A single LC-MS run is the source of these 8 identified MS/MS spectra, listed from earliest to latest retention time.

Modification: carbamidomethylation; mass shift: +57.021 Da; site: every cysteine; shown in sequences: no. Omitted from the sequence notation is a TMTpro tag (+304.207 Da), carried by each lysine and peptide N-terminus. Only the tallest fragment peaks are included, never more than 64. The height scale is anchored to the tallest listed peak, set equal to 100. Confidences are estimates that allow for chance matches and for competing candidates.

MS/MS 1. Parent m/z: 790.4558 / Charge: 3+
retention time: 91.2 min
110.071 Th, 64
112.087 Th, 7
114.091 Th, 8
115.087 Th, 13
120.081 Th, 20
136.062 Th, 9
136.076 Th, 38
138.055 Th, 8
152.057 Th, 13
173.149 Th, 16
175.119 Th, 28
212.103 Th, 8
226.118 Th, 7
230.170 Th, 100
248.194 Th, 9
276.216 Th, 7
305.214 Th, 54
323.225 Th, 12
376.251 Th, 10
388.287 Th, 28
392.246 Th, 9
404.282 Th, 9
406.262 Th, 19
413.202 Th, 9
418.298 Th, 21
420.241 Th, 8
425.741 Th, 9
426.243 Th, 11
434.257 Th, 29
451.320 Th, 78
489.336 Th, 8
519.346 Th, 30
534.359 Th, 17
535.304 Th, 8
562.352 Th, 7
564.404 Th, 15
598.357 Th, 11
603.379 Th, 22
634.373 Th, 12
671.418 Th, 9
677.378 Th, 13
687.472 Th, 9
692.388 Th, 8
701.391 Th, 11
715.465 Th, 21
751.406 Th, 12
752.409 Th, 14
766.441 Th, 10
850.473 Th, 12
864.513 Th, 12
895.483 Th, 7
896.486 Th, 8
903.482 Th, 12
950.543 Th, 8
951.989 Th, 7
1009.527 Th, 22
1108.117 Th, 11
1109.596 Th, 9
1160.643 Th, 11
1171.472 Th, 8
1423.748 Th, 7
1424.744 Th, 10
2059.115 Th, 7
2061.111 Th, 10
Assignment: ETVKEFYGENIK
Estimated probability: 0.99
Backbone bonds with an ion: 7 of 11
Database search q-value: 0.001
Labelled peaks:
* 451.320 = y1
* 305.214 = tag ion
* 136.076 = immonium Y
* 434.257 = b1
* 120.081 = immonium F
* 406.262 = a1
* 564.404 = y2
* 864.513 = y5
* 903.482 = b10++
* 634.373 = b3
* 598.357 = b5++
* 535.304 = b2

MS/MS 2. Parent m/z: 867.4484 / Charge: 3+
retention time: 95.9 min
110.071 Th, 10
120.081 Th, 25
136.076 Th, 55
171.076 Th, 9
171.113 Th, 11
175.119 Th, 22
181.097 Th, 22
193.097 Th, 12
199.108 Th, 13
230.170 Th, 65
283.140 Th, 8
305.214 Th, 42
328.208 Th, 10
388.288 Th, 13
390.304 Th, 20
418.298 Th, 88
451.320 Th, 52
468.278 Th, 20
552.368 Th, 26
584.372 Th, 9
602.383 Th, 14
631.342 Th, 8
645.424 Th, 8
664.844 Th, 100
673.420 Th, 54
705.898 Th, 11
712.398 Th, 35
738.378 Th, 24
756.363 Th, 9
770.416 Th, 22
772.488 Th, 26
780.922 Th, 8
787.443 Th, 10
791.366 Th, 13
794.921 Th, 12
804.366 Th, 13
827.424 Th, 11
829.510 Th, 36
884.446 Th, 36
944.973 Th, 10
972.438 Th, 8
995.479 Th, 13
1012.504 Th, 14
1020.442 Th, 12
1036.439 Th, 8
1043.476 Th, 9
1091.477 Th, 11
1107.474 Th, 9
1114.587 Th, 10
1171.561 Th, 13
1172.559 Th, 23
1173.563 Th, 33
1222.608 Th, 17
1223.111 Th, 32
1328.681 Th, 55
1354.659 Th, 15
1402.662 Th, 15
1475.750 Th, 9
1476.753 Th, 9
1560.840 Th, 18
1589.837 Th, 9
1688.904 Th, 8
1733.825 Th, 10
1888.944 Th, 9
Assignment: YYRPTEVDFLQGDCTK
Estimated probability: 0.99
Backbone bonds with an ion: 12 of 15
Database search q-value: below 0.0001
Labelled peaks:
* 664.844 = b8++
* 136.076 = immonium Y
* 1328.681 = b8
* 451.320 = y1
* 305.214 = tag ion
* 884.446 = y5
* 712.398 = y3
* 552.368 = y2
* 120.081 = immonium F
* 738.378 = b9++
* 181.097 = int. PT-H2O
* 770.416 = b3-NH3
* 468.278 = b1
* 1012.504 = y6
* 199.108 = int. PT
* 995.479 = y6-NH3
* 794.921 = b10++
* 171.113 = int. PT-CO
* 827.424 = y4
* 787.443 = b3
* 944.973 = b13++
* 1114.587 = b6
* 1476.753 = b9 M+1
* 1888.944 = b13
* 1475.750 = b9
* 631.342 = b2
Probably mixed in: IPSAVGYQPTLATDM(ox)GTM(ox)QER (3+, m/z 868.10): y1 175.119, b3 602.383, b4 673.420, b5 772.488, b6 829.510

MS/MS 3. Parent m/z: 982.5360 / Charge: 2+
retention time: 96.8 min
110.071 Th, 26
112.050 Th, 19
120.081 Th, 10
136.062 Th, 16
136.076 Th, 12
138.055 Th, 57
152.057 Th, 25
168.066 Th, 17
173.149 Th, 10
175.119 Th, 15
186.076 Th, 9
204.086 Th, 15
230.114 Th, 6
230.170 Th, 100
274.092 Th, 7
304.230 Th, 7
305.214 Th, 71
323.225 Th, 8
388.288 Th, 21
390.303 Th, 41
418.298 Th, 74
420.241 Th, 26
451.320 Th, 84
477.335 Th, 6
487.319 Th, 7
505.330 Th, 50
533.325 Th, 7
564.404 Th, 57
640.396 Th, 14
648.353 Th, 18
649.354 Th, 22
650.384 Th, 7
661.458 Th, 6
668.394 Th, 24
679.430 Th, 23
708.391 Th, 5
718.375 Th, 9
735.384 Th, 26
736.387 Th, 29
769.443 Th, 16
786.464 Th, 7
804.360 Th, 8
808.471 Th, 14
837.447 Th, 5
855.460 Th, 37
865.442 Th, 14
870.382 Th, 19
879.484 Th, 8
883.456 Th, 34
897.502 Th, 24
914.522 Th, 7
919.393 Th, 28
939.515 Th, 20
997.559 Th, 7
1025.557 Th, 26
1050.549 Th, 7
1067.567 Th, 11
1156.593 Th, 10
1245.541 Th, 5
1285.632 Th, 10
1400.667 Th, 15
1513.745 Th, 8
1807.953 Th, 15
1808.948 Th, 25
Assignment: LSYTQQMEDLK
Estimated probability: 0.99
Backbone bonds with an ion: 10 of 10
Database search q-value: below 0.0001
Labelled peaks:
* 451.320 = y1
* 418.298 = b1
* 305.214 = tag ion
* 564.404 = y2
* 505.330 = b2
* 390.303 = a1
* 1025.557 = b6
* 668.394 = b3
* 897.502 = b5
* 679.430 = y3
* 939.515 = y5
* 769.443 = b4
* 1400.667 = b9
* 808.471 = y4
* 640.396 = a3
* 136.076 = immonium Y
* 1067.567 = y6
* 1156.593 = b7
* 1285.632 = b8
* 879.484 = b5-H2O
* 1513.745 = b10
* 1050.549 = y6-NH3
* 487.319 = b2-H2O
* 997.559 = a6
* 650.384 = b3-H2O
* 230.114 = int. TQ
* 477.335 = a2

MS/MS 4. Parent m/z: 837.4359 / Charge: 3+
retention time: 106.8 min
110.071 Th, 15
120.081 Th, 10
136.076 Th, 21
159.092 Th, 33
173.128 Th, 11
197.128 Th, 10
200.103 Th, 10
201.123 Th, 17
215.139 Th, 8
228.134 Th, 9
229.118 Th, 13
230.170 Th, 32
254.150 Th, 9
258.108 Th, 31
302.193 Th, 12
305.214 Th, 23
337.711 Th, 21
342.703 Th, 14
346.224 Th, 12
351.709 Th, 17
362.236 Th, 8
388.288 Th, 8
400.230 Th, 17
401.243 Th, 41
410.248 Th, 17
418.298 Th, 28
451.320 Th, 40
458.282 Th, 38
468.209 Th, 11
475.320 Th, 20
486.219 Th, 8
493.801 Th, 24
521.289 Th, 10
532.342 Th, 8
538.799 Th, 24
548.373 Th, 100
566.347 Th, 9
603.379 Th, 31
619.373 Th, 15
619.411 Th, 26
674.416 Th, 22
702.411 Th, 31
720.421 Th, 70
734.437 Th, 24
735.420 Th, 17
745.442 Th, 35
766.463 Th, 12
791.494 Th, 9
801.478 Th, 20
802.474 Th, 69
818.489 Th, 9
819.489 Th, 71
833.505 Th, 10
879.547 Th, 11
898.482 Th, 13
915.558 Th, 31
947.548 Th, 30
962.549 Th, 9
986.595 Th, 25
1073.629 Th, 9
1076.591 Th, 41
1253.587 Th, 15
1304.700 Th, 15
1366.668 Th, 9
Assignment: LPTEWNVLGTDQSLHDAGPR
Estimated probability: 0.90
Backbone bonds with an ion: 5 of 19
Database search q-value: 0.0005
Labelled peaks:
* 745.442 = b4
* 159.092 = immonium W
* 418.298 = b1
* 305.214 = tag ion
* 400.230 = y4
* 1253.587 = y12
* 110.071 = immonium H
* 1366.668 = y13

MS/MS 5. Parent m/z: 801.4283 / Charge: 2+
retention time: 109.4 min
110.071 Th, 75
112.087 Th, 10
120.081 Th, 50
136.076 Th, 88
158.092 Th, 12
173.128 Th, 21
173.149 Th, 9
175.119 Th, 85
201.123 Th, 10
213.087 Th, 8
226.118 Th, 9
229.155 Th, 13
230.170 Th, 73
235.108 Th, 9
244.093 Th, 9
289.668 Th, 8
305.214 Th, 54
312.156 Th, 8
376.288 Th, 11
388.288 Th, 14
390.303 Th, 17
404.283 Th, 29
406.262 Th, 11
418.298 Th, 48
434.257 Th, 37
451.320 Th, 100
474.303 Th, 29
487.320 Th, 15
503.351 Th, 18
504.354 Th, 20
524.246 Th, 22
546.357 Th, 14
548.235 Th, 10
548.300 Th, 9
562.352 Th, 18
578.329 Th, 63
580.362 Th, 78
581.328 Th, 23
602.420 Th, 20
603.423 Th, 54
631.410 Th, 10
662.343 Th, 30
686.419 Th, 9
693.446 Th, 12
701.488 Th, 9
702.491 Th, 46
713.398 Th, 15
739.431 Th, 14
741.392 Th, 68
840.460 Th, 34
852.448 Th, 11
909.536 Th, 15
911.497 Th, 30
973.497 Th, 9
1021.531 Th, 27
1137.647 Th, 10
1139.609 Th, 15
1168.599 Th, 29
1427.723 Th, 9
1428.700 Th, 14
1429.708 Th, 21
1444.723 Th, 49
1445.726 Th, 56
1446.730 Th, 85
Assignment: EFPSSFESLVR
Estimated probability: 0.99
Backbone bonds with an ion: 5 of 10
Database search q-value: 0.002
Labelled peaks:
* 175.119 = y1
* 305.214 = tag ion
* 120.081 = immonium F
* 434.257 = b1
* 474.303 = y4
* 1168.599 = y10
* 1021.531 = y9
* 581.328 = b2
* 158.092 = y1-NH3
* 406.262 = a1
* 852.448 = b5
* 112.087 = immonium R-NH3

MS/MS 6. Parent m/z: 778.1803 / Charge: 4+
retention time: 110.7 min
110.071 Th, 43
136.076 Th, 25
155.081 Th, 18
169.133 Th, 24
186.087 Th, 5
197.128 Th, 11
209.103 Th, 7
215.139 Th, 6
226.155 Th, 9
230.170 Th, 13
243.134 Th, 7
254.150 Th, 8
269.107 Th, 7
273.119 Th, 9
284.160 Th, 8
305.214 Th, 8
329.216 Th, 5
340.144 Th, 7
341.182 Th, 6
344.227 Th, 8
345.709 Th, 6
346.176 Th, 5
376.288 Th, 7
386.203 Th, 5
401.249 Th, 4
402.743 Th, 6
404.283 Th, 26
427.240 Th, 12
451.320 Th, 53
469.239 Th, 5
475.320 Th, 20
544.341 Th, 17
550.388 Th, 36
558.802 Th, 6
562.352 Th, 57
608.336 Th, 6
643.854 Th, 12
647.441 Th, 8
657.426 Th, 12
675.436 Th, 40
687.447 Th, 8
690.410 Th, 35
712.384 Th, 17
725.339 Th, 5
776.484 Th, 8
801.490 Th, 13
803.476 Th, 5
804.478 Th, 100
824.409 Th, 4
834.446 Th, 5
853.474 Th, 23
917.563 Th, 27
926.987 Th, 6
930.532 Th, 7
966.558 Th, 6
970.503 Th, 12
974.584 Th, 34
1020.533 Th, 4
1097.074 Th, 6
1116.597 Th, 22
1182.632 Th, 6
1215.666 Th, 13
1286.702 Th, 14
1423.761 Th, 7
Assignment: VASIEIGPVSGQIMHAVGEEGGHVK
Estimated probability: 0.99
Backbone bonds with an ion: 19 of 24
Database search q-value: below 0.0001
Labelled peaks:
* 804.478 = b5
* 562.352 = b3
* 451.320 = y1
* 110.071 = immonium H
* 675.436 = b4
* 550.388 = y2
* 974.584 = b7
* 917.563 = b6
* 404.283 = b1
* 169.133 = int. PV-CO
* 1116.597 = y8
* 475.320 = b2
* 155.081 = int. GP
* 712.384 = y11++
* 544.341 = b3-H2O
* 1286.702 = y10
* 1215.666 = y9
* 801.490 = y5
* 970.503 = y16++
* 657.426 = b4-H2O
* 643.854 = y10++
* 197.128 = int. PV
* 273.119 = int. SGQ
* 776.484 = a5
* 344.227 = y3++
* 305.214 = tag ion
* 284.160 = int. PVS
* 647.441 = a4
* 254.150 = int. GPV
* 687.447 = y3
* 243.134 = int. IE
* 930.532 = y6
* 209.103 = int. HA
* 1423.761 = y11
* 269.107 = int. MH
* 340.144 = int. MHA
* 376.288 = a1
* 608.336 = y9++
* 1097.074 = y19++
* 926.987 = y15++
* 558.802 = y8++
* 341.182 = int. GPVS
* 215.139 = int. IE-CO
* 186.087 = int. GQ
* 834.446 = y13++
* 469.239 = int. PVSGQ
* 386.203 = int. SGQI
* 401.249 = y5++

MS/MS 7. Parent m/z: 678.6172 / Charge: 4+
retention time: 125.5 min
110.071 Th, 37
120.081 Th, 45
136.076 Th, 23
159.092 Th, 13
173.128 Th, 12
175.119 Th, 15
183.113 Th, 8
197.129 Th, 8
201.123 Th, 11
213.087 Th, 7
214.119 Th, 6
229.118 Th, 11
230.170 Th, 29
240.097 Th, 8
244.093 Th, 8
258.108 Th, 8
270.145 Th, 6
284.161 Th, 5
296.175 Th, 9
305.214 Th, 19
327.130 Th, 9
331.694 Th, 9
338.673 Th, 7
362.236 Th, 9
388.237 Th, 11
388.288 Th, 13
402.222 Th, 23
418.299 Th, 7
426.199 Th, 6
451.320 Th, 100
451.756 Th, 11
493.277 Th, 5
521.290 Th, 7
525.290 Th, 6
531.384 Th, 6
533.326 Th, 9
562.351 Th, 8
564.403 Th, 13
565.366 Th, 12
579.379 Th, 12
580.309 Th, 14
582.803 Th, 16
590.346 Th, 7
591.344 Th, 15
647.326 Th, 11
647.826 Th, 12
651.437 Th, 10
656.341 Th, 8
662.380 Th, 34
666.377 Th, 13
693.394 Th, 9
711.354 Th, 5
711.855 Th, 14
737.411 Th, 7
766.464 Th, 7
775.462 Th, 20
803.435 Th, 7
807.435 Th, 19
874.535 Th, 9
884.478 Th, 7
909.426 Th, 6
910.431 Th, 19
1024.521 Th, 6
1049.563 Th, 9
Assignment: SAQALVEQMVNEGVNADSIK
Estimated probability: 0.90
Backbone bonds with an ion: 8 of 19
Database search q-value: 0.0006
Labelled peaks:
* 451.320 = y1
* 662.380 = b4
* 775.462 = b5
* 305.214 = tag ion
* 591.344 = b3
* 564.403 = y2
* 651.437 = y3
* 874.535 = b6
* 766.464 = y4

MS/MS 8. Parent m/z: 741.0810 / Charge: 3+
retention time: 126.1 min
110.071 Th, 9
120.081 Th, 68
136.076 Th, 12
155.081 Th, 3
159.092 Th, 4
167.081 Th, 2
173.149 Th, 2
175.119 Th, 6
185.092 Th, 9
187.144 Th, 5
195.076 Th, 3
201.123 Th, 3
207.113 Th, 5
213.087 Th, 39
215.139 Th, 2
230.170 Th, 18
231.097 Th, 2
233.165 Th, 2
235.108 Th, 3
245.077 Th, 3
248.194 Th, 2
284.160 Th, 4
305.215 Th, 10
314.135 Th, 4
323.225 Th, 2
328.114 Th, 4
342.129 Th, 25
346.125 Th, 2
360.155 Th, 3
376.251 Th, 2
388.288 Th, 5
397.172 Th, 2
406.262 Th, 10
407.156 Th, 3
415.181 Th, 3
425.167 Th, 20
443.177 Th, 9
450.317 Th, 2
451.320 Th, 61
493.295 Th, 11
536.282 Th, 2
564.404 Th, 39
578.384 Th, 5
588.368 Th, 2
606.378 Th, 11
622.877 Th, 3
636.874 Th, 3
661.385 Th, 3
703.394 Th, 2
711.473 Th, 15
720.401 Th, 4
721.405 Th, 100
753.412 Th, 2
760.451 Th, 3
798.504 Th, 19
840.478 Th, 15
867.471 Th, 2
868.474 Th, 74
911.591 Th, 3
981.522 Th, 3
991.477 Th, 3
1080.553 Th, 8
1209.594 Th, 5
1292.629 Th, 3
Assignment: TSIDFPDETLSFIK
Estimated probability: 0.99
Backbone bonds with an ion: 12 of 13
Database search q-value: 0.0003
Labelled peaks:
* 721.405 = b4
* 868.474 = b5
* 120.081 = immonium F
* 451.320 = y1
* 564.404 = y2
* 213.087 = int. PD
* 342.129 = int. PDE
* 798.504 = y4
* 840.478 = a5
* 711.473 = y3
* 493.295 = b2
* 606.378 = b3
* 406.262 = b1
* 305.215 = tag ion
* 443.177 = int. PDET
* 185.092 = int. PD-CO
* 1080.553 = b7
* 207.113 = int. SF-CO
* 578.384 = a3
* 187.144 = int. TL-CO
* 1209.594 = b8
* 328.114 = int. DET-H2O
* 245.077 = int. DE
* 201.123 = int. SI
* 360.155 = int. DFP
* 235.108 = int. SF
* 911.591 = y5
* 1292.629 = b9-H2O
* 588.368 = b3-H2O
* 231.097 = int. ET
* 346.125 = int. DET
* 215.139 = int. TL
* 703.394 = b4-H2O

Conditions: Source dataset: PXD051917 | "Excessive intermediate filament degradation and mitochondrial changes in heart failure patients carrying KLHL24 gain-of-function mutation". Derived from Homo sapiens. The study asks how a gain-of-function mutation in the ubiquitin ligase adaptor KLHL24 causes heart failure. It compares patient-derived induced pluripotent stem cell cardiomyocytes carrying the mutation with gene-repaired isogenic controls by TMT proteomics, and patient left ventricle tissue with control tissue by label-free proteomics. Protease for the digest: trypsin. How were the spectra acquired? On Orbitrap Exploris 480, using HCD.